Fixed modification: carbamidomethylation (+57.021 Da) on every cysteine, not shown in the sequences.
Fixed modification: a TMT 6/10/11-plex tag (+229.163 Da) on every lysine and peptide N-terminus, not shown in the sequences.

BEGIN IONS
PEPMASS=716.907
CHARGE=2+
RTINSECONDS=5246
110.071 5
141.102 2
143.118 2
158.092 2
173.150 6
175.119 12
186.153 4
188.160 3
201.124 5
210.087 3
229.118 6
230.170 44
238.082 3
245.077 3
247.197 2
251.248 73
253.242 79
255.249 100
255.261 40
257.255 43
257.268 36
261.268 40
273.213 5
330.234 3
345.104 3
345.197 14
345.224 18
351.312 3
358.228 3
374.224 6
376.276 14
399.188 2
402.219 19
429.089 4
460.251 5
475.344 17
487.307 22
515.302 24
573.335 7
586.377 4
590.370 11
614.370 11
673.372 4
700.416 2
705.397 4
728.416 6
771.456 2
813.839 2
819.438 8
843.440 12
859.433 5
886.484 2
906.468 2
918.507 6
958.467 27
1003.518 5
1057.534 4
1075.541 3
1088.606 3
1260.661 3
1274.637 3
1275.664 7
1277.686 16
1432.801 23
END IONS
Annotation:
y1 +K	376.276
y2 +V	475.344
y3 +D	590.370
y4 +D	705.397
y5 +N	819.438
y6 +V	918.507
y8 +GL	1088.606
b1 +D	345.197
b2 +G	402.219
b3 +L	515.302
b4 +V	614.370
b5 +N	728.416
b6 +D	843.440
b7 +D	958.467
b8 +V	1057.534
a2	374.224
a3	487.307
a4	586.377
a5	700.416
p	1432.801
NDD internal	345.104
whole tag	230.170
Proposed sequence: DGLVNDDVK, very strong
Mods: only the fixed ones; Chemical formula: C56[13C]8H107N13[15N]2O21; Theoretical neutral mass: 1431.7975 Da; Intensity explained: 33%; Bond coverage: 8 of 8; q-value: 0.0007; Neutral mass: 1431.799 Da; Specificity: one end was not made by the enzyme; Stretches of unproven order: none

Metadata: The sample material stems from Cyprinodon variegatus. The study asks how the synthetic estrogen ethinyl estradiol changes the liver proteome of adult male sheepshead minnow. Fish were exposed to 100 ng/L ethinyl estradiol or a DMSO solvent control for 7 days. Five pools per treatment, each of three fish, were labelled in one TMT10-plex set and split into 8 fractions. Liver proteins extracted in urea/thiourea/CHAPS by sonication, acetone precipitated, trypsin digested, TMT10-plex labelled, pooled, high-pH reversed-phase fractionated into 8 fractions; nanoLC (EASY-nLC) ESI-MS/MS on LTQ Orbitrap Elite. Sample details: run type: fraction series; material: liver; sex: male; TMT mix: 5 ethinyl estradiol 100 ng/L pools and 5 solvent control (DMSO) pools; time: 7 days exposure. Protease used: trypsin. Spectra from LTQ Orbitrap Elite.